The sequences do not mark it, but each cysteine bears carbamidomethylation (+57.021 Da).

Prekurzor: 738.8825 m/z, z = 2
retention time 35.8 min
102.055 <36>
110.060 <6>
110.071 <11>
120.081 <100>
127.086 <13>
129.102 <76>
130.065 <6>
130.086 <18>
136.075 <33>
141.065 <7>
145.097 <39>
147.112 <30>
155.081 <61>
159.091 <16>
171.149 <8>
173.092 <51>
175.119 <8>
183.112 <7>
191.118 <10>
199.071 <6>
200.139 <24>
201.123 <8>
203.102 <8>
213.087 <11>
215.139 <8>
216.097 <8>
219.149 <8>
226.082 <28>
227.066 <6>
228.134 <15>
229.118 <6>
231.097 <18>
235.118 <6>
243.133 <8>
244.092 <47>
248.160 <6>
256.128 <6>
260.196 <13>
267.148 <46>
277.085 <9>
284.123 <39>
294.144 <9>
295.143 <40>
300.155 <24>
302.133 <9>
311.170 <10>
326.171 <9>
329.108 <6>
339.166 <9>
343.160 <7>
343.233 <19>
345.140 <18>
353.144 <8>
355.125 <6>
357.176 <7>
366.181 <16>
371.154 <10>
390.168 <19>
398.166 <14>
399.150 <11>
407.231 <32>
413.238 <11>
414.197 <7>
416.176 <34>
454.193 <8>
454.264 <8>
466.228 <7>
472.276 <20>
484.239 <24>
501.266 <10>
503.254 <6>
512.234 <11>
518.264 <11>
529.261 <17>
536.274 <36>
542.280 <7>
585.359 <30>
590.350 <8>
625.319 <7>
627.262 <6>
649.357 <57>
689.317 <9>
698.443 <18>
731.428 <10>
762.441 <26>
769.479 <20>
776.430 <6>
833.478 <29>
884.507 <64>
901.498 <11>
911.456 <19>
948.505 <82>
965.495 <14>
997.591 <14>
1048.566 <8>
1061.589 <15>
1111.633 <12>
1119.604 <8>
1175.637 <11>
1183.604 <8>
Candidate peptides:
#1 ATENIDAIIEM(ox)IK, confident
PTMs: oxidation on M11 | Molecular formula: C63H109N15O23S | Monoisotopic mass: 1475.7541 Da | Explained intensity: 58% | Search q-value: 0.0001 | Stretches of unproven order: A1-T2
Marked peaks: 102.06 (imm(E)), 129.10 (y1-H2O+), 130.09 (y1-NH3+), 145.10 (a2+), 147.11 (y1+), 155.08 (b2-H2O+), 173.09 (b2+), 260.20 (y2+), 284.12 (b3-H2O+), 300.16 (internal IDA), 302.13 (b3+), 339.17 (internal ENI-H2O), 343.16 (internal NID), 343.23 (y3-CH4SO+), 345.14 (internal TEN), 357.18 (internal ENI), 390.17 (internal IEM(ox)), 398.17 (b4-H2O+), 399.15 (b4-NH3+), 407.23 (y3+), 413.24 (internal IDAI), 414.20 (internal NIDA), 416.18 (b4+), 472.28 (y4-CH4SO+), 501.27 (a5+), 503.25 (internal IIEM(ox)), 512.23 (b5-NH3+), 518.26 (y4-H2O+), 529.26 (b5+), 536.27 (y4+), 585.36 (y5-CH4SO+), 627.26 (b6-NH3+), 649.36 (y5+), 698.44 (y6-CH4SO+), 762.44 (y6+), 769.48 (y7-CH4SO+), 833.48 (y7+), 884.51 (y8-CH4SO+), 948.51 (y8+), 997.59 (y9-CH4SO+), 1061.59 (y9+), 1111.63 (y10-CH4SO+), 1175.64 (y10+)

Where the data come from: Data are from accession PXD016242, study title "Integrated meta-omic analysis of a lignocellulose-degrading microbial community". Sample details: organism: SEM1b microbial consortium (Ruminiclostridium thermocellum, Coprothermobacter proteolyticus, Methanothermobacter thermautotrophicus and others); material: cells from culture; medium: spruce cellulose medium; time: 18 h. The peptides result from digestion with trypsin. Spectra from Q Exactive, fragmentation method HCD.